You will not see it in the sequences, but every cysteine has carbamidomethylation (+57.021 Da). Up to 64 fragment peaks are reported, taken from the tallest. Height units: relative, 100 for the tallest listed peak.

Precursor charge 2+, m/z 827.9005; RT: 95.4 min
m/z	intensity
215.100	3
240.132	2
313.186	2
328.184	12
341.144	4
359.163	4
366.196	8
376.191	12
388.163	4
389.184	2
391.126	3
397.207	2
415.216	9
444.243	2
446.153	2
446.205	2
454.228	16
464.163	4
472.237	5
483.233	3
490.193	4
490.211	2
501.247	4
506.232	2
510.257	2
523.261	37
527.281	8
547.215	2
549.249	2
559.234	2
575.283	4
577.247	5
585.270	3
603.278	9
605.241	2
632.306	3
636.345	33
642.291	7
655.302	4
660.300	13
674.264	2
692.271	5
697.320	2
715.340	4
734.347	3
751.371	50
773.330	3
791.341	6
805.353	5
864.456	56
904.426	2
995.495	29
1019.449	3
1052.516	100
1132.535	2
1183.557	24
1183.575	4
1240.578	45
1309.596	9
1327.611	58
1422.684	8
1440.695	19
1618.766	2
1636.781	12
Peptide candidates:
- DVLSGMGMLDIFSNR, probability 99%
Calculated monoisotopic mass: 1653.7855 Da
Precursor mass error: +0.6 ppm
Ions assigned:
215.10  b2
328.18  b3
359.16  y3-NH3
376.19  y3
389.18  LSGM internal
397.21  b4-H2O
415.22  b4
444.24  a5
454.23  b5-H2O
472.24  b5
506.23  y4-NH3
523.26  y4
575.28  a6
585.27  b6-H2O
603.28  b6
632.31  a7
636.35  y5
642.29  b7-H2O
655.30  y12-H2O²⁺
660.30  b7
734.35  y6-NH3
751.37  y6
773.33  b8-H2O
791.34  b8
864.46  y7
904.43  b9
995.50  y8
1019.45  b10
1052.52  y9
1132.54  b11
1183.56  y10
1240.58  y11
1309.60  y12-H2O
1327.61  y12
1422.68  y13-H2O
1440.70  y13

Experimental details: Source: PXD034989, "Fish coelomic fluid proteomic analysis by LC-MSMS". Digestion: trypsin. Tandem mass spectra were obtained on timsTOF Pro.